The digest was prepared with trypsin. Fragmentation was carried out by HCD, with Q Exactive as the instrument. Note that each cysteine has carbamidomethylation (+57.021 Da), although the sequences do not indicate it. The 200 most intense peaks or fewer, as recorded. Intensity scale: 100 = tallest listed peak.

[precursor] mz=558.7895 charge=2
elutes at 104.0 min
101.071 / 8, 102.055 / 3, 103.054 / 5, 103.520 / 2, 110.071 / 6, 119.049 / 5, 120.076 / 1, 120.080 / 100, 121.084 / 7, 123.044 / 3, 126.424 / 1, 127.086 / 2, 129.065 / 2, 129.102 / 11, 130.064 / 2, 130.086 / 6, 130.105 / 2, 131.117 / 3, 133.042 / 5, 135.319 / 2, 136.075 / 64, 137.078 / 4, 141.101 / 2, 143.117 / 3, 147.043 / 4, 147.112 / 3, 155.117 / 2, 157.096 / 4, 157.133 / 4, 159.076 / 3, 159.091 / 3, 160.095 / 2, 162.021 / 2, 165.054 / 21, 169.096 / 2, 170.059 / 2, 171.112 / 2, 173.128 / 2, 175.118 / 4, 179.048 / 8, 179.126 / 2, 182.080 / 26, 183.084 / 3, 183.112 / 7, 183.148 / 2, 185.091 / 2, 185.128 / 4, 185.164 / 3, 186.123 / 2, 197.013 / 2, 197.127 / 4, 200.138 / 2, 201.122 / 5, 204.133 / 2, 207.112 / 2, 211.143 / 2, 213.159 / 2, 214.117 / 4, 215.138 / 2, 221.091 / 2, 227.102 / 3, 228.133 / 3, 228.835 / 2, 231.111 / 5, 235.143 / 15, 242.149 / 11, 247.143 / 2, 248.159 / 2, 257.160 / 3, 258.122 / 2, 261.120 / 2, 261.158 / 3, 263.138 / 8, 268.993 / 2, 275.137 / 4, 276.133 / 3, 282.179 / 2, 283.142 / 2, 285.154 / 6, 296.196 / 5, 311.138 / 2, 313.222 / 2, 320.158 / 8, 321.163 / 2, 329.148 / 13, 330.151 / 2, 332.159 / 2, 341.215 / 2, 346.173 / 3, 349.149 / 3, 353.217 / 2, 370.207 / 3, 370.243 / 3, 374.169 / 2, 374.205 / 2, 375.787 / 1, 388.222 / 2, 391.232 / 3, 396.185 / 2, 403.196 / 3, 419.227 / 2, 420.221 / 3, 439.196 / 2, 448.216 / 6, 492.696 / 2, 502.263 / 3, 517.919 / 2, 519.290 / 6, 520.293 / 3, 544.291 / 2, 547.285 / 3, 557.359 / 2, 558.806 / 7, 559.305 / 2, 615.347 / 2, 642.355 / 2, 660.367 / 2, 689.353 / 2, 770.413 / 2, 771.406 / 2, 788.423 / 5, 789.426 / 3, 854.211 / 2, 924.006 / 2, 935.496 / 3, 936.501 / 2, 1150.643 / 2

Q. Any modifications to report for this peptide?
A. None to report.

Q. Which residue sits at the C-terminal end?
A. Y = tyrosine.

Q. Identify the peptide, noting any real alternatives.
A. VYGVGALQFY
Match probability: 0.99
Alternatives: none

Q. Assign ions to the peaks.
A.
182.080: y1
329.148: y2
263.138: b2
320.158: b3
419.227: b4
547.285: b6
660.367: b7
788.423: b8
935.496: b9
311.138: y2-H2O
439.196: y3-H2O
642.355: b7-H2O
770.413: b8-H2O
771.406: b8-NH3
235.143: a2
391.232: a4
519.290: a6
129.065: int GA
129.102: int GV-CO
157.096: int GV
157.133: int AL-CO
185.128: int AL
214.117: int GVG
221.091: int YG
228.133: int VGA
242.149: int LQ
276.133: int QF
285.154: int GVGA
341.215: int VGAL
370.207: int GALQ
101.071: Imm-Q
120.080: Imm-F
136.075: Imm-Y
121.084: Imm-F M+1
130.105: int GV-CO M+1
137.078: Imm-Y M+1
183.084: y1 M+1
321.163: b3 M+1
330.151: y2 M+1
520.293: a6 M+1
789.426: b8 M+1
936.501: b9 M+1